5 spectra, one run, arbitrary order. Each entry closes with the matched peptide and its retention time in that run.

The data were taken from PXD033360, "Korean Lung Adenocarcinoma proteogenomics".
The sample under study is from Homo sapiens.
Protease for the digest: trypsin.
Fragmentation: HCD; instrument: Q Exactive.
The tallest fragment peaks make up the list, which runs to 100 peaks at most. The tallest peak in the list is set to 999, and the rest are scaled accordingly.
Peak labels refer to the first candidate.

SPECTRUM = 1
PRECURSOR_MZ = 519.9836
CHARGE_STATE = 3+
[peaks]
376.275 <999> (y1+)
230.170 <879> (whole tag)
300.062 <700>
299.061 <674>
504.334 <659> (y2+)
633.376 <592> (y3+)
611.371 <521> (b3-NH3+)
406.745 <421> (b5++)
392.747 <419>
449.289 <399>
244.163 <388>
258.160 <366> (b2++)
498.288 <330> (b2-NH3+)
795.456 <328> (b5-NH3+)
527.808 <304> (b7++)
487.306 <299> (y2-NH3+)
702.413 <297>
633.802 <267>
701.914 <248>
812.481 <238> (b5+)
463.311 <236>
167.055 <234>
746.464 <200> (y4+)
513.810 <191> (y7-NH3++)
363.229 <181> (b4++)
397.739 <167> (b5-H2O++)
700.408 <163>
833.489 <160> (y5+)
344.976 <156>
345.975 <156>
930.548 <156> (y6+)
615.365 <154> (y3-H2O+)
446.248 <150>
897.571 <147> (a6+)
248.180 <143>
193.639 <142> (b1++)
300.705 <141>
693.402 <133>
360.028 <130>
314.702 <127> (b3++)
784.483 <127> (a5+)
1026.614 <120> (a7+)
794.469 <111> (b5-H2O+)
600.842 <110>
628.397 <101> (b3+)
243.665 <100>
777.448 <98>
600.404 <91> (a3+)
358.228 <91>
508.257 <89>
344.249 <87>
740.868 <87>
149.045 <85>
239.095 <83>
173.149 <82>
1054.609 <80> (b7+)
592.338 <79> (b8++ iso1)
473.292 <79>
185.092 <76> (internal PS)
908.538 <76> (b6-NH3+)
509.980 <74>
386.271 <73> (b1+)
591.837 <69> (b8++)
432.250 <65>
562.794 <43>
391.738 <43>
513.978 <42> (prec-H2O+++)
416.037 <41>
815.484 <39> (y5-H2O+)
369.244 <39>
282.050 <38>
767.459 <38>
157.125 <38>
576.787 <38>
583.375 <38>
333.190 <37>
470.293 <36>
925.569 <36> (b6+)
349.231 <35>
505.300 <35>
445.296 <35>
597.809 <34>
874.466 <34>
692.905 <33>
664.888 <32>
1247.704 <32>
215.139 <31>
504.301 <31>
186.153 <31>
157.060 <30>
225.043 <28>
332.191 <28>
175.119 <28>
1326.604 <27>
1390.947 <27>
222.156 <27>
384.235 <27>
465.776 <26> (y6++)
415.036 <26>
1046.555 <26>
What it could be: {"[+229.1629]-RELPSLEQK[+229.1629]": "confident"}
RT: 113.0 min

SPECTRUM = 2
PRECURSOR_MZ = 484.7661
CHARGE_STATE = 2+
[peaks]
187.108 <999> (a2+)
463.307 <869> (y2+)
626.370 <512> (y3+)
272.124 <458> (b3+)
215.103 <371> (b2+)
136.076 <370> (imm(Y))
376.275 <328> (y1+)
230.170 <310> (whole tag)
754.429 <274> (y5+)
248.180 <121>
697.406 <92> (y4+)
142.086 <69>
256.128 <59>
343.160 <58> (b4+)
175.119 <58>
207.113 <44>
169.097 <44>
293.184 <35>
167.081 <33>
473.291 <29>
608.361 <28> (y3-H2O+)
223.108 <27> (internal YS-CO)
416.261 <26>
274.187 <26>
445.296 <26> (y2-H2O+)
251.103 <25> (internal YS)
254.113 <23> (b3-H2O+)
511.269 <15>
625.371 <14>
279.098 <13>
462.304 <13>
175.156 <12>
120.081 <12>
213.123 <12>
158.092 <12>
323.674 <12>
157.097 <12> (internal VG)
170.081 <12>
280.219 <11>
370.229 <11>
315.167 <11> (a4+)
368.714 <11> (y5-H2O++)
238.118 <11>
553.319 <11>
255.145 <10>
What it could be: {"DVGAYSK[+229.1629]": "confident"}
RT: 94.4 min

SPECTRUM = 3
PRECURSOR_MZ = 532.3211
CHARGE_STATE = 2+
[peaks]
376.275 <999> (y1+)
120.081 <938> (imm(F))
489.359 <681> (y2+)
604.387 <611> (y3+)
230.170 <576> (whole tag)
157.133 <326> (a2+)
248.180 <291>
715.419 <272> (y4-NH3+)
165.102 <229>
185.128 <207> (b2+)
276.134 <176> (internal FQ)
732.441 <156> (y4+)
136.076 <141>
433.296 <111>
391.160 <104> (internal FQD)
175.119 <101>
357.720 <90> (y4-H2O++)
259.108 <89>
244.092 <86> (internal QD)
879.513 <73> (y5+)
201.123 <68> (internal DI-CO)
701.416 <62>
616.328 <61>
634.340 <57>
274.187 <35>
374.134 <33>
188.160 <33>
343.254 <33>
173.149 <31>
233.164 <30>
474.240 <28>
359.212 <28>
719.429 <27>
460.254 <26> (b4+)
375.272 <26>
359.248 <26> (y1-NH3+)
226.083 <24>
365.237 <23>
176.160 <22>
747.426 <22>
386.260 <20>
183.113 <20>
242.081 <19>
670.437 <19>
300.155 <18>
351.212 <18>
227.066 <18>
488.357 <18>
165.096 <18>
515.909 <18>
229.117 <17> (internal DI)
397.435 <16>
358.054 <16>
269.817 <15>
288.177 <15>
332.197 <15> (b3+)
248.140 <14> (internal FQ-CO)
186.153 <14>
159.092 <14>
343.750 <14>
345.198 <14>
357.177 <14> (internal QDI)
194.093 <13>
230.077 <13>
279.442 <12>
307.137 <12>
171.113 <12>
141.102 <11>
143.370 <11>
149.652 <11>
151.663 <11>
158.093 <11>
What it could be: {"ALFQDIK[+229.1629]": "probable"}
RT: 136.3 min

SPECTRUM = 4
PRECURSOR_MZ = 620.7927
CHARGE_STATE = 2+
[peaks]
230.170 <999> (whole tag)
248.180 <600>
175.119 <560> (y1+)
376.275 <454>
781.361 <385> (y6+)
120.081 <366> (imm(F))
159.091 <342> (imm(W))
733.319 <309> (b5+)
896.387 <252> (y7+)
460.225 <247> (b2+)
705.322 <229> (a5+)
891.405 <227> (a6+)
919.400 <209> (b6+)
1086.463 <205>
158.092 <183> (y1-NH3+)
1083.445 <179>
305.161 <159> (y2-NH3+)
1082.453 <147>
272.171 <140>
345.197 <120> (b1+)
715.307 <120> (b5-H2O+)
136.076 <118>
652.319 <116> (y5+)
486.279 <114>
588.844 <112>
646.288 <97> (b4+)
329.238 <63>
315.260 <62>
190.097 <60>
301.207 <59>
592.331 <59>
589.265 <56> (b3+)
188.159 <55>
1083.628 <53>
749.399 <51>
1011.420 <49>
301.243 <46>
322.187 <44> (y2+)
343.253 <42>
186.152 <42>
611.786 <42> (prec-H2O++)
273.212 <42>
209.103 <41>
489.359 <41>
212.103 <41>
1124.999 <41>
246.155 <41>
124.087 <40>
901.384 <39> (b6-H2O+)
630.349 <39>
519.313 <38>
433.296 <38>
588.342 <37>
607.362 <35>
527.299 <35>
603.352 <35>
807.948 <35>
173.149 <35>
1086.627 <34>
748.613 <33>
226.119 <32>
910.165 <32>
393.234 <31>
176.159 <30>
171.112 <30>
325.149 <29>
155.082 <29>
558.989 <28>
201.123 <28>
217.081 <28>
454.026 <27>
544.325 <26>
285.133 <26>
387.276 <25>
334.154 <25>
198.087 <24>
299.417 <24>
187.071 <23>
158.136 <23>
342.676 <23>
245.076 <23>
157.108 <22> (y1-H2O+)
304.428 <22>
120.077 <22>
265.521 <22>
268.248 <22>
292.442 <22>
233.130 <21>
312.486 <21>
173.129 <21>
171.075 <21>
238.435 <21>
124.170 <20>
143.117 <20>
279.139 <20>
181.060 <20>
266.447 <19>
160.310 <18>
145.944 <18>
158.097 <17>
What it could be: {"[+229.1629]-DN[+0.9840]EGSWFR": "confident"}
RT: 138.1 min

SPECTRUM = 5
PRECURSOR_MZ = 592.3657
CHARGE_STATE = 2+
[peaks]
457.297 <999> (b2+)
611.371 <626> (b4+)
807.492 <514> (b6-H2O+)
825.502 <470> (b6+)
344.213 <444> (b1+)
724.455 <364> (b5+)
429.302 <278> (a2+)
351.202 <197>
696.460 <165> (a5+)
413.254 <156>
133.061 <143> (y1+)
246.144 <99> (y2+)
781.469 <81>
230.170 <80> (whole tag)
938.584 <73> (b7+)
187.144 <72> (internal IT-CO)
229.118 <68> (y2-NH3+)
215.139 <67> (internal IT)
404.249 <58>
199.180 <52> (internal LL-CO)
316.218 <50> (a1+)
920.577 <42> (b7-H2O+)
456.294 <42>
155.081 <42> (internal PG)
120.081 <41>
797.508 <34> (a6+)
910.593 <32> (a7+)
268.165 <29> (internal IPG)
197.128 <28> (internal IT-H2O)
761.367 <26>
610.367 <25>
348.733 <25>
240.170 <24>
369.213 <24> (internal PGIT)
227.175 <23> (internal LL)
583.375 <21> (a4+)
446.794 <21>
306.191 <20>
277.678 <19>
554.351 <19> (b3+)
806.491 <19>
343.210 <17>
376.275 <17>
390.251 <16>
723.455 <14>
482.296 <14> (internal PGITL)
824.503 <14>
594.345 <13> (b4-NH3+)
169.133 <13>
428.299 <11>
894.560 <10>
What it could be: {"[+229.1629]-NIPGITLLN": "confident"}
RT: 172.7 min